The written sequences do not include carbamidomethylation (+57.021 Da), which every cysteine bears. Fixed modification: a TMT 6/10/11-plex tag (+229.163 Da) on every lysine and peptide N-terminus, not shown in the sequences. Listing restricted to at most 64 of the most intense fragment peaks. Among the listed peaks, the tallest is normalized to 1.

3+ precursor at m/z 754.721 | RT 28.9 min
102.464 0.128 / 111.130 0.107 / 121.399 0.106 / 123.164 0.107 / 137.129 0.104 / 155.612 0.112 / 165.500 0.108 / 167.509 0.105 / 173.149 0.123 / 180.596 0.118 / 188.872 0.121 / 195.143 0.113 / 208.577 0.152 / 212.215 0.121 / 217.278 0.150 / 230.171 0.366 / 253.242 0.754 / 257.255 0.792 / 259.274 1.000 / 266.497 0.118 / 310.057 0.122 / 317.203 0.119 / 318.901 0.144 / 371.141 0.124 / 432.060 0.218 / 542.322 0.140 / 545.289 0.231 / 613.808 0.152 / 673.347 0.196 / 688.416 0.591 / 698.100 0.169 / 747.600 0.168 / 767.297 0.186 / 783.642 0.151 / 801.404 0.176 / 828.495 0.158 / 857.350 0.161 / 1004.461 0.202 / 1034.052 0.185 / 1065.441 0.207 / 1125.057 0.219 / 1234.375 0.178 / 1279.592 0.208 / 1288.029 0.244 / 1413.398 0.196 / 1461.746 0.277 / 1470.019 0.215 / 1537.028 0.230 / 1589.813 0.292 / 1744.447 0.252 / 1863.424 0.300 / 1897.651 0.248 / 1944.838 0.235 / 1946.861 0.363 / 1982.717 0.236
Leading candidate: SNNQQGASGSEERPNTK
Certainty: 0.90
Not ruled out: none in contention
Modifications: only the fixed ones
Share of listed intensity explained: 18%
Bonds covered: 5 of 16
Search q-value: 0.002
From protein: UBP-type domain-containing protein (MGAL_10B030601, A0A8B6EEG1)
Precursor neutral mass: 2261.141 Da
Residues whose order the peaks leave open: G6-R13, P14-K17
Annotation: 688.416 -> y4, 230.171 -> whole tag, 1589.813 -> y13, 1461.746 -> y12, 545.289 -> b3, 673.347 -> b4, 801.404 -> b5, 317.203 -> b1

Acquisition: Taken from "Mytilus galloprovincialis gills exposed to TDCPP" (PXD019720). This sample is of Mytilus galloprovincialis origin. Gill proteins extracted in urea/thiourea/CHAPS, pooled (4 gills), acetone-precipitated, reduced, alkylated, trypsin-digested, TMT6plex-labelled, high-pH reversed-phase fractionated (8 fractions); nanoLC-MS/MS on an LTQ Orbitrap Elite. The sample: run type: fraction series; material: gills; mixed conditions: control, solvent control (acetone) and TDCPP 10 µg/L at 7 and 28 days; extract: high pH reversed-phase peptide fraction; fraction: fraction 2. Cleavage enzyme: trypsin. Run on LTQ Orbitrap Elite.